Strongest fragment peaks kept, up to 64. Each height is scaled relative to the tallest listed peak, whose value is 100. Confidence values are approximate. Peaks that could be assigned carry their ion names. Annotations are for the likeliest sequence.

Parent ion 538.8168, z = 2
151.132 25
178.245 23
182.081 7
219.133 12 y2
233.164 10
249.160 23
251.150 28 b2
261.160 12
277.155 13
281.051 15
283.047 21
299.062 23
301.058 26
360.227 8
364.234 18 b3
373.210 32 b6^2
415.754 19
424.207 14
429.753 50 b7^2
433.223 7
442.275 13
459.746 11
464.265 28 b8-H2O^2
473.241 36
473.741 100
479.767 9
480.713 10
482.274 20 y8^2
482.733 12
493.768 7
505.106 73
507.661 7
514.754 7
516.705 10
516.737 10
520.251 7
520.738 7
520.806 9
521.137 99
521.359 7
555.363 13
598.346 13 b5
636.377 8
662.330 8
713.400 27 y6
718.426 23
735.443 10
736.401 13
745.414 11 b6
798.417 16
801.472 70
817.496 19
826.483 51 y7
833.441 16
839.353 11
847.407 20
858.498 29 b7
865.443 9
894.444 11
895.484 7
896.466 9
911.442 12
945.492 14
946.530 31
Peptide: IHLPHFISL
Assignment confidence: almost certain, 99%
Modifications: none
Formula: C53H81N13O11
Theoretical neutral mass: 1075.6179 Da
Share of listed intensity explained: 24%
Cleavages seen: 6 of 8
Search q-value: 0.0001
Protein match: Caspase recruitment domain-containing protein 8 (CARD8, Q9Y2G2)
Location: 248-256
Organism: Homo sapiens
Precursor neutral mass: 1075.619 Da
Order not shown by the fragments: P4-H5, S8-L9

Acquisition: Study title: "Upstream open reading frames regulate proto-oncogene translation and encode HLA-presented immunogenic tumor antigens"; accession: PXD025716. The sample was obtained from Homo sapiens. HLA class I immunoaffinity purification with pan-HLA antibody W6/32 from CD34-enriched progenitor cells; peptides separated on 25 cm PepMap nano-LC column, 90 min gradient, Orbitrap Fusion Lumos, data-dependent top-speed CID, m/z 400–650. Sample conditions: material: CD34-enriched hematopoietic progenitor cells from mobilized blood; clinical group: benign (no hematological malignancy); extract: HLA class I peptides (W6/32 immunoaffinity); method: nano-LC-MS/MS, Orbitrap Fusion Lumos, CID, positive. The peptides were not produced by a protease digestion step. Peptides were fragmented with CID.